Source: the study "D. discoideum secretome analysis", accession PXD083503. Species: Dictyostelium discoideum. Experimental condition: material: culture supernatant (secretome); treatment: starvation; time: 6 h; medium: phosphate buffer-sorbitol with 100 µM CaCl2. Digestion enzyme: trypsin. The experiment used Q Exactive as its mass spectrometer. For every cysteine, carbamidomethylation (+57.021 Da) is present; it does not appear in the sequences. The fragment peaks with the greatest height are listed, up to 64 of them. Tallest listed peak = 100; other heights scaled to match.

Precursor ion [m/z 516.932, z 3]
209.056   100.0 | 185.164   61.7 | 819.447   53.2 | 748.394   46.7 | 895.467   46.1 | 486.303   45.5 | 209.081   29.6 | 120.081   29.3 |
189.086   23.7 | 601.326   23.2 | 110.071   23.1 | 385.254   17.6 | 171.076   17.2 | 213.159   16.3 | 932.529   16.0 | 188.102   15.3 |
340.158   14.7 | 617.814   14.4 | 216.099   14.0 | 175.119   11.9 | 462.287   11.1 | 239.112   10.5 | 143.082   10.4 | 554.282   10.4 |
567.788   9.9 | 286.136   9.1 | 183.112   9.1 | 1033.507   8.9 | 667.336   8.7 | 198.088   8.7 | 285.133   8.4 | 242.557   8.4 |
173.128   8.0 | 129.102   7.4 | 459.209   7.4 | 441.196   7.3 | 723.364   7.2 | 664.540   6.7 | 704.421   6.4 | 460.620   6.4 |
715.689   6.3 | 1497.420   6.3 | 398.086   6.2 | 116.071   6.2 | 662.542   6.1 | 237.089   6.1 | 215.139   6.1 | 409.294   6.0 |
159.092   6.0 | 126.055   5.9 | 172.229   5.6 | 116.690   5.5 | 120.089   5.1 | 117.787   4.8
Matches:
1. NTVTTHFFDTPIR	0.99
Mods: none
Elemental formula: C70H105N19O21
Calculated monoisotopic mass: 1547.7732 Da
Explained intensity: 37%
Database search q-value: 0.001
Protein match: Galactose-binding domain-containing protein (DD7-1, Q58A40)
Residues: 116-128
Protein's organism: Dictyostelium discoideum
Neutral mass: 1547.774 Da
Order not shown by the fragments: N1-T2, T4-H6, P11-I12
Labelled peaks: [(175.119, "y1 +R"), (385.254, "y3 +PI"), (486.303, "y4 +T"), (601.326, "y5 +D"), (748.394, "y6 +F"), (895.467, "y7 +F"), (617.814, "y10²⁺ +TTH"), (667.336, "y11²⁺ +V"), (216.099, "b2 +NT"), (198.088, "b2-H2O"), (188.102, "a2"), (340.158, "int(TTH)"), (110.071, "imm(H)"), (120.081, "imm(F)")]